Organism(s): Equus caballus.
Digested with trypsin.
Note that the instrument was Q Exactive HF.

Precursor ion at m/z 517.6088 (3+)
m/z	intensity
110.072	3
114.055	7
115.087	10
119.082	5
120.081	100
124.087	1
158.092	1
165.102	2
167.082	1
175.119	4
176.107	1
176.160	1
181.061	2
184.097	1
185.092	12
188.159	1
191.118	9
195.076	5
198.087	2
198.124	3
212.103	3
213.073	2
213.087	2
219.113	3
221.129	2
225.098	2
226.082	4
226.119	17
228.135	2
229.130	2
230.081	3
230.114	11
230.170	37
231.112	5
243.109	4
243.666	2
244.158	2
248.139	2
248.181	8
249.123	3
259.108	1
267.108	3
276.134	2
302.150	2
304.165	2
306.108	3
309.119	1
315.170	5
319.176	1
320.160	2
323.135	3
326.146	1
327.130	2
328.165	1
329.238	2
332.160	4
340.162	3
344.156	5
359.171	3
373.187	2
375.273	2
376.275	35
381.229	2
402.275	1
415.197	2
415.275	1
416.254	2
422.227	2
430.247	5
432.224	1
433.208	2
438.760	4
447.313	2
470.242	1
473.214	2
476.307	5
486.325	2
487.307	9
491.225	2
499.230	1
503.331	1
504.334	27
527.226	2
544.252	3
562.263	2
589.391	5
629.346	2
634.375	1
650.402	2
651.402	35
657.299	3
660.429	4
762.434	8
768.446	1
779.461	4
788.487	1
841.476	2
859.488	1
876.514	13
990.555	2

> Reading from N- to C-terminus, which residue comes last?
Residue: lysine (K).

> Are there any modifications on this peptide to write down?
Yes, record acetylation on the N-terminus and a TMT 6/10/11-plex tag on K11.

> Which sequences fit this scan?
[+42.0106]-AAFTQNPQFQK[+229.1629]
Certainty: confident

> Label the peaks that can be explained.
120.081	Imm-F
230.170	tag ion
651.402	y3
376.275	y1
504.334	y2
226.119	PQ internal
876.514	y5
185.092	b2
230.114	TQ internal
487.307	y2-NH3
191.118	AF-CO internal
762.434	y4-NH3
114.055	b1
231.112	FT-H2O internal
344.156	TQN internal
430.247	y5-NH3 2+
438.760	y5 2+
243.109	QN internal
779.461	y4
332.160	b3
219.113	AF internal
212.103	NP internal
198.124	PQ-CO internal
249.123	FT internal
340.162	QNP internal
657.299	b6-H2O
491.225	FTQN internal
373.187	PQF internal
302.150	AFT-H2O internal
221.129	FT-CO internal
304.165	a3
486.325	y2-H2O
433.208	b4
248.139	QF-CO internal
990.555	y6
415.197	b4-H2O
276.134	QF internal
244.158	y2-NH3 2+
320.160	AFT internal
167.082	b2-H2O
634.375	y3-NH3
859.488	y5-NH3
326.146	TQN-H2O internal